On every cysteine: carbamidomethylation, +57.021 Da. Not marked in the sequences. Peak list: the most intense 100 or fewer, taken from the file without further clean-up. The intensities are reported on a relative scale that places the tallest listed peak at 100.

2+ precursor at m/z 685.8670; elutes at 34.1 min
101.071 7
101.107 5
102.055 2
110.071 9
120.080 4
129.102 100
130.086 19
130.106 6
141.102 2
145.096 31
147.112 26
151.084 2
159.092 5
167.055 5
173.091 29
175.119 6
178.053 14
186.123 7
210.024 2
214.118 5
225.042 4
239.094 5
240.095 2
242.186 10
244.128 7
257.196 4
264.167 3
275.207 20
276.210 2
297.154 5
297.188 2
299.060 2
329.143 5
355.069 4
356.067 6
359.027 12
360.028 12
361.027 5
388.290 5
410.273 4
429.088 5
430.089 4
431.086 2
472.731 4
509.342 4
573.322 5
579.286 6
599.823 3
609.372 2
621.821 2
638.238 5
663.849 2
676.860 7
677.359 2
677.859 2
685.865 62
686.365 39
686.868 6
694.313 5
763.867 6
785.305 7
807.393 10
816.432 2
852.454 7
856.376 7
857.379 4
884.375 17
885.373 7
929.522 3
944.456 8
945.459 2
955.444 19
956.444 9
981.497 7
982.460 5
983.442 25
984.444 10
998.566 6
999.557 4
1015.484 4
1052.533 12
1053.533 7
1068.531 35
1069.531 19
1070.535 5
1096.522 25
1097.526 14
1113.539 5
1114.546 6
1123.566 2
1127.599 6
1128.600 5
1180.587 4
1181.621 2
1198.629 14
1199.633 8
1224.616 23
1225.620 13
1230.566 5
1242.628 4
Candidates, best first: {"TAAENEFVVLKK, carrying a sodium ion in place of a proton (+21.982 Da) at an undetermined site": 0.90}
Interpreted peaks:
101.107 Imm-K
102.055 Imm-E
120.080 Imm-F
129.102 y1-H2O
130.086 y1-NH3
130.106 y1-H2O iso1
145.096 a2
147.112 y1
173.091 b2
244.128 b3
257.196 y2-H2O
275.207 y2
276.210 y2 iso1
388.290 y3
599.823 y10++
638.238 b6
676.860 prec-H2O++
677.359 prec-H2O++ iso1
677.859 prec-H2O++ iso2
685.865 prec++
686.365 prec++ iso1
686.868 prec++ iso2
785.305 b7
856.376 a8
857.379 a8 iso1
884.375 b8
885.373 b8 iso1
955.444 a9
956.444 a9 iso1
983.442 b9
984.444 b9 iso1
998.566 y8
1068.531 a10
1069.531 a10 iso1
1070.535 a10 iso2
1096.522 b10
1097.526 b10 iso1
1127.599 y9
1128.600 y9 iso1
1181.621 y10-NH3
1198.629 y10
1199.633 y10 iso1
1224.616 b11
1225.620 b11 iso1

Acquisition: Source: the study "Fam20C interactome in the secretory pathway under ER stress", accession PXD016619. Organism of origin: Homo sapiens. Recorded for this sample: strain: HepG2; material: cells; genotype: FLAG-tagged Fam20C overexpression; extract: anti-FLAG immunoprecipitation, in-gel digest. Proteins were digested with trypsin. Instrument and fragmentation method: Q Exactive, HCD.